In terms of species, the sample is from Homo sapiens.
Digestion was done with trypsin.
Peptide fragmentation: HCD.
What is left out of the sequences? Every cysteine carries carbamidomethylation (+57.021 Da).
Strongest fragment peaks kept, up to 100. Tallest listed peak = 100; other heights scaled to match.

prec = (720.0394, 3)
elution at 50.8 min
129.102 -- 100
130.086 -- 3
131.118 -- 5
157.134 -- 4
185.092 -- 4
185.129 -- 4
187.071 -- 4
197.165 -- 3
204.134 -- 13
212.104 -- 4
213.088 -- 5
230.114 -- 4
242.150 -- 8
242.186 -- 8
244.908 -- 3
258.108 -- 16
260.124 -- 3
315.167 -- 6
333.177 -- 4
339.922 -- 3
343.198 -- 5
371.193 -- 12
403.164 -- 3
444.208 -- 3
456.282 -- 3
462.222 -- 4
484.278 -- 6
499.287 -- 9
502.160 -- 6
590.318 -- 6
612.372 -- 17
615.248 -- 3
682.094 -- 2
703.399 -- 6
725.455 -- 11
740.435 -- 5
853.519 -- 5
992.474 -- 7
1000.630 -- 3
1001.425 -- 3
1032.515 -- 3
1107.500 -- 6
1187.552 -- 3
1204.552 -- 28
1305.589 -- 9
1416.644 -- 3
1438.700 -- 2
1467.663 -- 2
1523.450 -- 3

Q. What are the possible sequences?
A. LKGEALLQTPDCEIKEEGK [very high]

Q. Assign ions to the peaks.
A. 129.10 is y1-H2O, 130.09 is y1-NH3, 157.13 is AL-CO internal, 185.09 is PD-CO internal, 185.13 is AL internal, 187.07 is GE internal, 204.13 is y2, 212.10 is QT-H2O internal, 213.09 is PD internal, 230.11 is QT internal, 242.15 is LQ internal, 242.19 is b2, 258.11 is GEA internal, 315.17 is y3-H2O, 333.18 is y3, 343.20 is y6-H2O++, 371.19 is GEAL internal, 403.16 is CEI internal, 444.21 is y4-H2O, 456.28 is LLQT internal, 462.22 is y4, 499.29 is b5, 502.16 is PDCE internal, 590.32 is y5, 612.37 is b6, 615.25 is PDCEI internal, 703.40 is y6, 725.46 is b7, 853.52 is b8, 992.47 is y8, 1107.50 is y9, 1204.55 is y10, 1305.59 is y11, 1416.64 is y12-NH3, 1438.70 is b13-NH3

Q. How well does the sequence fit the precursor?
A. We calculate m/z 720.0402, so the error is -1.1 ppm.